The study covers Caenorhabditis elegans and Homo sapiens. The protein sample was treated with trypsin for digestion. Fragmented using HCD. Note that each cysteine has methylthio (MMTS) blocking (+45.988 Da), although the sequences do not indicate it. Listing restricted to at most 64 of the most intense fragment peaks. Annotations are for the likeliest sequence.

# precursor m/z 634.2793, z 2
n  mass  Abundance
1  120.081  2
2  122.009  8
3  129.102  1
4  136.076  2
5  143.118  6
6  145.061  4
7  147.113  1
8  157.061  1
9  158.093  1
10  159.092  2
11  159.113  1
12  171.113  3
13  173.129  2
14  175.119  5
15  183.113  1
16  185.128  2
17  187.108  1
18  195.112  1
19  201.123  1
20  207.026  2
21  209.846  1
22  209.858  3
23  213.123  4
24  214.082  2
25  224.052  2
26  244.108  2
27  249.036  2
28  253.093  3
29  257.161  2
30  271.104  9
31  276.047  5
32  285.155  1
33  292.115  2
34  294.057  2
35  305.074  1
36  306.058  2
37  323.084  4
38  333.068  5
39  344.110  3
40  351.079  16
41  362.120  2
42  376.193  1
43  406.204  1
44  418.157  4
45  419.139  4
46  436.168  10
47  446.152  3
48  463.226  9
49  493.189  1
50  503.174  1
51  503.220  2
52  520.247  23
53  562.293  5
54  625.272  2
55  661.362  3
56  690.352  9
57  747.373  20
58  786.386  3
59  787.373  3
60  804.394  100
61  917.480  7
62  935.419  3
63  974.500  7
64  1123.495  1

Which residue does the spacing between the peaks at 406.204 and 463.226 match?
Spacing 57.022 -> glycine (G), residue mass 57.021.

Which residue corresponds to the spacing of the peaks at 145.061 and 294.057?
The observed gap, 148.996, agrees with the residue mass of cysteine (C) with methylthio (MMTS) blocking, 148.997.

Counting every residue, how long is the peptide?
The peptide has 15 residues.

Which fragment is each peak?
y1	175.12
y4	406.20
y5	463.23
y6	520.25
y8	690.35
y9	747.37
y10	804.39
y11	917.48
y12	974.50
y13	1123.50
b2	145.06
b3	294.06
b4	351.08
y1-NH3	158.09
y6-NH3	503.22
y10-H2O	786.39
y10-NH3	787.37
b3-H2O	276.05
b4-H2O	333.07
b5-H2O	446.15
b6-H2O	503.17
a4	323.08
precursor-H2O^2	625.27
GI-CO internal	143.12
GI internal	171.11
CG internal	207.03
GIGG internal	285.16

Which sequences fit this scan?
* GSCGIGGGIGGGSSR, very high

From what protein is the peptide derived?
Keratin, type I cytoskeletal 14 (KRT14, P02533, Homo sapiens), residues 16 to 30 (shared; other genes: 1).

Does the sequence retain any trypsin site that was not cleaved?
None were missed.